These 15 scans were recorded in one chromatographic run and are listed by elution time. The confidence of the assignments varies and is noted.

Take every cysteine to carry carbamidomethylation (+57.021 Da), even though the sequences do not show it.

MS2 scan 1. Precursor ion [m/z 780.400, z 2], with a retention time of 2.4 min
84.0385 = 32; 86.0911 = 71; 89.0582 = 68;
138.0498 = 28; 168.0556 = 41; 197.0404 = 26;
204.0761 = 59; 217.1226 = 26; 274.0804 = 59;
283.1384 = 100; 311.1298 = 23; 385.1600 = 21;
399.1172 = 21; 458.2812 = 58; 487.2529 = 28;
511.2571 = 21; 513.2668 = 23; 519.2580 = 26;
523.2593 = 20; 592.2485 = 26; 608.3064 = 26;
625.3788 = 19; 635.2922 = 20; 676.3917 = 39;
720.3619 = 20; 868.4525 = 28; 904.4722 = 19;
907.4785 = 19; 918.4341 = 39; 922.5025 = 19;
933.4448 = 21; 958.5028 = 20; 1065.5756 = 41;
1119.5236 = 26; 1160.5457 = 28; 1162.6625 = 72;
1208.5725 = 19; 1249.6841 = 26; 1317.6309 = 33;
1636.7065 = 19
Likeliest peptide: FYSPFLEAFPTLK
Probability: 90%
Bond coverage: 5 of 12 | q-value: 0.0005 | Neutral mass: 1558.785 Da | Stretches of unproven order: F1-Y2, F5-E7, A8-F9, P10-K13
Matched peaks:
a2 283.14
b2 311.13
y4 458.28
int PFLE 487.25
y6 676.39
y9 1065.58
y10 1162.66
y11 1249.68

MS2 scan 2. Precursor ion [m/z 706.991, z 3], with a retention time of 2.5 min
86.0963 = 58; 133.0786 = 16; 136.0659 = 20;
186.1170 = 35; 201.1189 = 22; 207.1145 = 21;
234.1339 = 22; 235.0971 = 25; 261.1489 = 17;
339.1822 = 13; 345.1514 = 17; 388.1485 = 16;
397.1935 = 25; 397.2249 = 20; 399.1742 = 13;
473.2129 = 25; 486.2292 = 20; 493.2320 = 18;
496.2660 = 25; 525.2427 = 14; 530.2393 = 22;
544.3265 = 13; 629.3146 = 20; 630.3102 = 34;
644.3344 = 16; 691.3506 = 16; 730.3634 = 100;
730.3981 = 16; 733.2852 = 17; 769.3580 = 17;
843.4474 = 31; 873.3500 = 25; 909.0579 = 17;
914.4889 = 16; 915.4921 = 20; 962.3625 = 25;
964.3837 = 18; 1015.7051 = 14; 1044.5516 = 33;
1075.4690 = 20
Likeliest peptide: unidentified
Neutral mass: 2117.951 Da

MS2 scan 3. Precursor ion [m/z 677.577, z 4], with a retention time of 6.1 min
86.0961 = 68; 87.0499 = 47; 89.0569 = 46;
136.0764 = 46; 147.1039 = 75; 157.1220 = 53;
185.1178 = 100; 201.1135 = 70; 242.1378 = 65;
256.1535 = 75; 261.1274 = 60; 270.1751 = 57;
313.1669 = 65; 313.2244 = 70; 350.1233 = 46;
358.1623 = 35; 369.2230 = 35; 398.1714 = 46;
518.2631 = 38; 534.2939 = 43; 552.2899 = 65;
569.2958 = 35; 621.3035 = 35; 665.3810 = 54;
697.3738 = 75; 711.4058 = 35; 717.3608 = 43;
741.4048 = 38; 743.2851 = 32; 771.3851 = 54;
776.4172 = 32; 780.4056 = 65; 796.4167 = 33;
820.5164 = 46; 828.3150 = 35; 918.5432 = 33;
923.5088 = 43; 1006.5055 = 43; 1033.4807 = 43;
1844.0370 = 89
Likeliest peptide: LAALGVVDSEIM[+15.9949]HEFNANDLEYLK
Probability: 60%
Neutral mass: 2706.279 Da
Matched peaks:
immonium L/I 86.10
immonium Y 136.08
y4-H2O 534.29
y4 552.29
y5 665.38
y6 780.41
y17-H2O++ 1033.48

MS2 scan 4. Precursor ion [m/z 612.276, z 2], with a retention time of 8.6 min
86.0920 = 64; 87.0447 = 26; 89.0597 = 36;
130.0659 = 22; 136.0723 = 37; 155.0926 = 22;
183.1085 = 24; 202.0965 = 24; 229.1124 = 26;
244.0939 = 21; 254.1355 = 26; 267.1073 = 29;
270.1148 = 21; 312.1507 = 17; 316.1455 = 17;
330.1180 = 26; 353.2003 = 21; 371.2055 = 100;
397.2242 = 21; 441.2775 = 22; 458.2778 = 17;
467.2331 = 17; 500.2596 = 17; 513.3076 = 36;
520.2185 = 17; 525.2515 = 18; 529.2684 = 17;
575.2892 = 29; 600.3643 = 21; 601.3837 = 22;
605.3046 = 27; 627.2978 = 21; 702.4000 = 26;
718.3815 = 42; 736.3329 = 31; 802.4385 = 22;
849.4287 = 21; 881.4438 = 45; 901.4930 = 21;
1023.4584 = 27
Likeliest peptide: none found
Neutral mass: 1222.537 Da

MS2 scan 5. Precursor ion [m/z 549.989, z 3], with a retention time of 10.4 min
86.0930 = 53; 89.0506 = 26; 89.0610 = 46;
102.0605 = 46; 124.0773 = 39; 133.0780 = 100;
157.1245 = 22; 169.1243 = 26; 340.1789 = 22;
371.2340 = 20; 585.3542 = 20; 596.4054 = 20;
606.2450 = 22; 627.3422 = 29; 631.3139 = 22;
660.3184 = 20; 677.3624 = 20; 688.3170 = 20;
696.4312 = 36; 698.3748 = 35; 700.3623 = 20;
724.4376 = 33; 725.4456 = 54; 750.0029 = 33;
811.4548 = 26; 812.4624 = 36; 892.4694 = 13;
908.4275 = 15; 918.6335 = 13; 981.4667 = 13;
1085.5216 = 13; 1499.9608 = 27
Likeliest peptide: VRLLNQILAFYGLK
Probability: 90%
Bond coverage: 4 of 13 | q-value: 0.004 | Neutral mass: 1646.945 Da | Stretches of unproven order: V1-Q6, F10-K14
Matched peaks:
immonium L/I 86.09
y5 627.34
y6 698.37
b6 724.44
y7 811.45

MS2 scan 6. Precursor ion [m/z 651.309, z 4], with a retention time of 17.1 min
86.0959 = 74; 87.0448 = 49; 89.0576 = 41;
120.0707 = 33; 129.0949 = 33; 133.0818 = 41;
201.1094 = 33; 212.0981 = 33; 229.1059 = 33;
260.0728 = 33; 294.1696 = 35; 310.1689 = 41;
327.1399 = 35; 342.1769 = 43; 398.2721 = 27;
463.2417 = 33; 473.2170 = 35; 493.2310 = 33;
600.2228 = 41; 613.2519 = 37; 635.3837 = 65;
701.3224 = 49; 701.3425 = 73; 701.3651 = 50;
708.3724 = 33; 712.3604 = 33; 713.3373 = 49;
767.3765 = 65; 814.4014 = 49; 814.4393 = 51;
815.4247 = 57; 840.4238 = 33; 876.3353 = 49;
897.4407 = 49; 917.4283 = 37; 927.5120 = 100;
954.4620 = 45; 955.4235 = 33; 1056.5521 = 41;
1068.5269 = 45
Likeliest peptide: GDSVSIQLPNGESDFEILDIYYK
Probability: 90%
Bond coverage: 7 of 22 | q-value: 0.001 | Source protein: Transcription elongation factor GreA (greA, A0A1A9GZR6) | Taxon: Helicobacter pylori | Neutral mass: 2601.207 Da | Stretches of unproven order: G1-P9, N10-G11, E12-F15, D19-Y21, Y22-K23
Matched peaks:
immonium L/I 86.10
y2 310.17
y5-H2O++ 342.18
int PNGESD 600.22
y5 701.34
y6 814.44
b9 897.44
y7 927.51
y8 1056.55
b11 1068.53

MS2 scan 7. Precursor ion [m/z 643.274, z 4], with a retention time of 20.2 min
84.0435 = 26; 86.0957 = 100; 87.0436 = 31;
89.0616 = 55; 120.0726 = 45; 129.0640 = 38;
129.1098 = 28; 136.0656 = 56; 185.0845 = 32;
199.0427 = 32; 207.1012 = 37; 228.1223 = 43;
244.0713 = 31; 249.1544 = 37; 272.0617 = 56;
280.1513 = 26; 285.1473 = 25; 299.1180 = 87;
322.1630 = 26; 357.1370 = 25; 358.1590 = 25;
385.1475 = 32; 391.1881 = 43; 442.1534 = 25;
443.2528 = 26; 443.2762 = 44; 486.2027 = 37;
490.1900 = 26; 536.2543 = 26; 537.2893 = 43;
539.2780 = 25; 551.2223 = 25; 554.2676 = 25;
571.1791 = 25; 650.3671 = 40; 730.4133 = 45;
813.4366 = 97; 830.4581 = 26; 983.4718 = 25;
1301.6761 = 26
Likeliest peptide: [-17.0265]-QCITTENCFDNYDLYLNYIK
Probability: 90%
Bond coverage: 6 of 19 | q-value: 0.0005 | Neutral mass: 2569.067 Da | Stretches of unproven order: Q1-C2, T5-L14, N17-K20
Matched peaks:
a1 84.04
immonium L/I 86.10
a2 244.07
b2 272.06
b3 385.15
int YLN 391.19
b4 486.20
y4 537.29
y5 650.37
y6 813.44

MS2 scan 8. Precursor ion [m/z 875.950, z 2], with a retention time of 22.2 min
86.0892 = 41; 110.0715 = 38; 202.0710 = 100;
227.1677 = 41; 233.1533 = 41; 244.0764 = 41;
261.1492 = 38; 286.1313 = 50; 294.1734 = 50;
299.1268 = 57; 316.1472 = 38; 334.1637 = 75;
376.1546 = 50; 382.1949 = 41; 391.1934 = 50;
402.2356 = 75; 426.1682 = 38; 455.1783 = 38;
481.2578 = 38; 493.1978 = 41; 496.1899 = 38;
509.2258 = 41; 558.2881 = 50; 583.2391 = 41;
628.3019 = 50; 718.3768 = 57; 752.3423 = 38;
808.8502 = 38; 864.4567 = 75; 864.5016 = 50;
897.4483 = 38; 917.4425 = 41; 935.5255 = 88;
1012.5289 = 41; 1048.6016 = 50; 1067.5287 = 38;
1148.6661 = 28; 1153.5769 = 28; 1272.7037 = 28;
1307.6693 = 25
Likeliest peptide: SNIECVIAPFVLNFK
Probability: 90%
Bond coverage: 6 of 14 | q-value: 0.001 | Neutral mass: 1749.885 Da | Stretches of unproven order: S1-N2, I3-E4, C5-V6, P9-N13, F14-K15
Matched peaks:
b2 202.07
y2 294.17
y3-NH3 391.19
y7 864.50
y8 935.53
y9 1048.60
y11 1307.67

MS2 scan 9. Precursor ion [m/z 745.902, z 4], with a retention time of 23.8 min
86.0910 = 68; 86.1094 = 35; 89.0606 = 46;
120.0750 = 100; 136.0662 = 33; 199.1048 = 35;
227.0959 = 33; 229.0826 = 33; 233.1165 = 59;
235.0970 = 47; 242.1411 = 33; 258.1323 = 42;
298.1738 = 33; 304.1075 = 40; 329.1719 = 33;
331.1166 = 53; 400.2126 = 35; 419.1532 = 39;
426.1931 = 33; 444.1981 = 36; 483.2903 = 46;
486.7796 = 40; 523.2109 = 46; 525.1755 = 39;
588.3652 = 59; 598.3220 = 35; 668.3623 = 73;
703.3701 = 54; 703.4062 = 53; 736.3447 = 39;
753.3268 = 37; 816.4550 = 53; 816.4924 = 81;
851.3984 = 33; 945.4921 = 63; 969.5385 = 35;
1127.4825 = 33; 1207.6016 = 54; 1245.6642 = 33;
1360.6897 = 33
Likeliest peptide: unassigned
Neutral mass: 2979.579 Da

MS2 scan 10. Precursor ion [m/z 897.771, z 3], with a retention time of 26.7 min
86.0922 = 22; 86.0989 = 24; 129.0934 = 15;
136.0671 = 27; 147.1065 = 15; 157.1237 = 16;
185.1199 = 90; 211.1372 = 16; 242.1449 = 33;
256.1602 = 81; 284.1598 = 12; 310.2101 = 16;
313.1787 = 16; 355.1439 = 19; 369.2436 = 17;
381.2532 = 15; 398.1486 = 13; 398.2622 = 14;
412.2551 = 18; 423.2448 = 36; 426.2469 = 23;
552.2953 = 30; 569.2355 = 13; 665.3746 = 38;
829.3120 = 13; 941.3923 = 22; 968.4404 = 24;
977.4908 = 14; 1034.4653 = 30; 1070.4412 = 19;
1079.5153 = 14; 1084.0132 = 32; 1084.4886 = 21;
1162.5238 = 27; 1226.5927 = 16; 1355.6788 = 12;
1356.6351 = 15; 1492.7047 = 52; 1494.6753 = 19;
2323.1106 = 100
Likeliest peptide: LAALGVVDSEIMHEFNANDLEYLK
Probability: 90%
Bond coverage: 13 of 23 | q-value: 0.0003 | Source protein: Isoleucine--tRNA ligase (ileS, A0AB74KNG8) | Taxon: Helicobacter pylori | Neutral mass: 2690.291 Da | Stretches of unproven order: L1-A2, G5-V6, D8-M12, N16-D19, Y22-L23
Matched peaks:
a1 86.09
immonium L/I 86.10
y1 147.11
b2 185.12
int ALG 242.14
b3 256.16
int AALG 313.18
b4 369.24
int MHE 398.15
y3 423.24
y4 552.30
y5 665.37
y16-NH3++ 968.44
y17++ 1034.47
y9 1079.52
y18++ 1084.01
y10 1226.59
y11 1355.68
y12 1492.70
y20 2323.11

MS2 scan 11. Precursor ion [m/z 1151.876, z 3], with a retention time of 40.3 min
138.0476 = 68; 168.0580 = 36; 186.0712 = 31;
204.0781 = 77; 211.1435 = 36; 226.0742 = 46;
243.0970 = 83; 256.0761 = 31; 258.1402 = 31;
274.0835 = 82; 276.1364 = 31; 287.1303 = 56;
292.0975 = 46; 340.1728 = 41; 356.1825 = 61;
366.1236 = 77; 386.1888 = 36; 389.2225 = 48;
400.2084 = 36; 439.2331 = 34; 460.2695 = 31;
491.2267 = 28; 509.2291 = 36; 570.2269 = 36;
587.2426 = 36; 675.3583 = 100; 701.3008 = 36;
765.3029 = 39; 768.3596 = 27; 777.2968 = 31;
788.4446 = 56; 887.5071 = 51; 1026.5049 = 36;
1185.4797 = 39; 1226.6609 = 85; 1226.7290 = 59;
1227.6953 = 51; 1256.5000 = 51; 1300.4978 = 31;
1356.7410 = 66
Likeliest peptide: no confident match
Neutral mass: 3452.606 Da

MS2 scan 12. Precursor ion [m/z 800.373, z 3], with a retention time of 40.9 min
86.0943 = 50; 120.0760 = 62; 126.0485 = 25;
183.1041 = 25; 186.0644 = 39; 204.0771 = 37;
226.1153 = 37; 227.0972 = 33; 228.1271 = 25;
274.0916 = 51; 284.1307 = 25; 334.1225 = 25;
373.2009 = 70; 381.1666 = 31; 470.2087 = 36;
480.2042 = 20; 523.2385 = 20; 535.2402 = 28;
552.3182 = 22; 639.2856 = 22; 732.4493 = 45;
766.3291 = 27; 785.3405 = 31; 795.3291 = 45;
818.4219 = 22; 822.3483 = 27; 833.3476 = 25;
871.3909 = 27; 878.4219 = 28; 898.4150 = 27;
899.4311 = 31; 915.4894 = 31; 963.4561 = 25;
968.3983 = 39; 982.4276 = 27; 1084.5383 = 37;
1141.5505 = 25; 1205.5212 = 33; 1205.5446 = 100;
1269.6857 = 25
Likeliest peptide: not identified
Neutral mass: 2398.097 Da

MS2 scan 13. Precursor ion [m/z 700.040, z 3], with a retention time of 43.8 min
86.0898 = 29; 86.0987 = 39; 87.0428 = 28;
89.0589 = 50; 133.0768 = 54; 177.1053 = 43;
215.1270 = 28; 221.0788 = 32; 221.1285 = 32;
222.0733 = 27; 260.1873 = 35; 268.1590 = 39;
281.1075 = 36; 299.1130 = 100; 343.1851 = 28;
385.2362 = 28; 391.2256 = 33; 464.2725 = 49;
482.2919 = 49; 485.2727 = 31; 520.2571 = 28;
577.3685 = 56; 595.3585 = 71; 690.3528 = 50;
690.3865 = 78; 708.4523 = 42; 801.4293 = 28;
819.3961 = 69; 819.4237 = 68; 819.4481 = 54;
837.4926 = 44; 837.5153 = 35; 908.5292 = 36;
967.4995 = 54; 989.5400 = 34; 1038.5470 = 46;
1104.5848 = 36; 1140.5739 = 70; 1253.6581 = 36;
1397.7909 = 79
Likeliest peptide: no confident match
Neutral mass: 2097.098 Da

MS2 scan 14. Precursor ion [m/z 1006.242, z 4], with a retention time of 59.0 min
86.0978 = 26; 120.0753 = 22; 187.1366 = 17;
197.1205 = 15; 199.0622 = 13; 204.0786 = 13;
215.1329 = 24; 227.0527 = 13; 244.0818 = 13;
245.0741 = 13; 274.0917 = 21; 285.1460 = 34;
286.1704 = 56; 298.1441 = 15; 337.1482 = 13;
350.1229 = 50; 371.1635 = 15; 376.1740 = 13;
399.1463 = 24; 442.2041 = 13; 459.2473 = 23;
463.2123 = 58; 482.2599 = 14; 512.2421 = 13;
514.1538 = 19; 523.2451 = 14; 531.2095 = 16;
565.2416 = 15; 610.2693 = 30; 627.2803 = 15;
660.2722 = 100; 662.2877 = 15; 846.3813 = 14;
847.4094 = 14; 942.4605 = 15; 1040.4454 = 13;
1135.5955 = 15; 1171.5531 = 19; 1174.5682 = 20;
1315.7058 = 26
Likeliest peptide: unassigned
Neutral mass: 4020.939 Da

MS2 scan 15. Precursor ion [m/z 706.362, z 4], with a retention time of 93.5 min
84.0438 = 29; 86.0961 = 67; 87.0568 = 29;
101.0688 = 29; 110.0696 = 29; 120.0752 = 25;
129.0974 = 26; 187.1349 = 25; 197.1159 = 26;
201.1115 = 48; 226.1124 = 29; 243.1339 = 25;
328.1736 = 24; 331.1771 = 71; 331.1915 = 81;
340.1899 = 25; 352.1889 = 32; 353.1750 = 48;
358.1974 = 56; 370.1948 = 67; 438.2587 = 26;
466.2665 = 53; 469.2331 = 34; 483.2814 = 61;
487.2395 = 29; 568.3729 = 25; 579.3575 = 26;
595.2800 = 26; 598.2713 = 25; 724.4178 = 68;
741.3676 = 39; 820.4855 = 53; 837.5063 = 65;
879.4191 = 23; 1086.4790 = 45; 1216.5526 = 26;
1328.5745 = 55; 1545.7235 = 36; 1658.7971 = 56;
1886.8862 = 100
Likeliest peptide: QLQLIQLVEVLEDDDERLINDPSK
Probability: 90%
Bond coverage: 9 of 23 | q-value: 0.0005 | Source protein: Transcription termination/antitermination protein NusA (nusA, A0A4Y4XEX8) | Taxon: Helicobacter pylori | Neutral mass: 2821.419 Da | Stretches of unproven order: Q1-Q3, I5-Q6, E12-D21, P22-K24
Matched peaks:
immonium E-H2O 84.04
immonium L/I 86.10
immonium N 87.06
a1 101.07
y1-H2O 129.10
int LE 243.13
y6-H2O++ 328.17
y3 331.19
b3-H2O 352.19
b3-NH3 353.18
b3 370.19
b4-NH3 466.27
b4 483.28
b5-NH3 579.36
b6 724.42
b7-NH3 820.49
b7 837.51
y15++ 879.42
y13 1545.72
y14 1658.80
y16 1886.89

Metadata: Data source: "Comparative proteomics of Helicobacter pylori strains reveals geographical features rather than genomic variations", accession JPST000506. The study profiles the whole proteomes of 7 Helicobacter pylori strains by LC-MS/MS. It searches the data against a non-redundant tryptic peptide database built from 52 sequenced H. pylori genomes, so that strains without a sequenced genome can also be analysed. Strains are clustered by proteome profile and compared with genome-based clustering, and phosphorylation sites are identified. Conditions of this sample: organism: Helicobacter pylori. Protease used: trypsin.